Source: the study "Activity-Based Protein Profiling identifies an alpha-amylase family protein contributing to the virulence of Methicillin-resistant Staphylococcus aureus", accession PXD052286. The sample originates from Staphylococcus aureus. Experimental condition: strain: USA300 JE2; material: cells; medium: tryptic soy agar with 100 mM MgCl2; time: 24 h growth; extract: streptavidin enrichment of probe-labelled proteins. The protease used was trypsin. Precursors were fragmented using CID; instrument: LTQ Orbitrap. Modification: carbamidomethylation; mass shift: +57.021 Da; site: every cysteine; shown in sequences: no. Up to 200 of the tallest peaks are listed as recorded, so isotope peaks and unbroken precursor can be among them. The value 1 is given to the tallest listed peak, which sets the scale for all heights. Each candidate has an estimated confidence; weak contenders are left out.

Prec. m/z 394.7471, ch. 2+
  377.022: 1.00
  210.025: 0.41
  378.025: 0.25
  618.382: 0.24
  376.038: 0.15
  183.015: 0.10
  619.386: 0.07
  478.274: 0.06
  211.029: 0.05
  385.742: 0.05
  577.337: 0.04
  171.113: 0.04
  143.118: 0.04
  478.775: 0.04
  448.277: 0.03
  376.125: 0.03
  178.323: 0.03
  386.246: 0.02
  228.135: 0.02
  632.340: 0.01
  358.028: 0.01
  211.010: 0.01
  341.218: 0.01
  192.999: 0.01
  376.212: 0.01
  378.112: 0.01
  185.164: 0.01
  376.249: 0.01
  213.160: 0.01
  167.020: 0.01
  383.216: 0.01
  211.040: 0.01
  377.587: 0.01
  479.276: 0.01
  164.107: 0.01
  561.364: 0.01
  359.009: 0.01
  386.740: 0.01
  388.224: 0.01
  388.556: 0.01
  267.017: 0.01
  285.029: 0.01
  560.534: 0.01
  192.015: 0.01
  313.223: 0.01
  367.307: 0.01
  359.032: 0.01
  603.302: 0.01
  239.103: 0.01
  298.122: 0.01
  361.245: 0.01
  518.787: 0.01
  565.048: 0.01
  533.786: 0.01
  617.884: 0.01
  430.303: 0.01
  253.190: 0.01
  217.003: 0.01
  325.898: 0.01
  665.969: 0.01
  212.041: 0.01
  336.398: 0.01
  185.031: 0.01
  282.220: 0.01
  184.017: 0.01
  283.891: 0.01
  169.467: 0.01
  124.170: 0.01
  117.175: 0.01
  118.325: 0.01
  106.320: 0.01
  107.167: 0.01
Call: GLGLSTLK (90%)
Chemical formula: C35H65N9O11
Explained intensity: 18%
Backbone bonds with an ion: 4 of 7
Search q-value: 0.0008
Measured neutral mass: 787.480 Da
Order not shown by the fragments: G1-L2, T6-K8
Ion assignments: y6 = 618.382, y6 M+1 = 619.386, p-H2O 2+ = 385.742, b2 = 171.113, a2 = 143.118, y4 = 448.277, p-H2O 2+ M+1 = 386.246, b3 = 228.135, b4 = 341.218, y5 = 561.364, a4 = 313.223, y3 = 361.245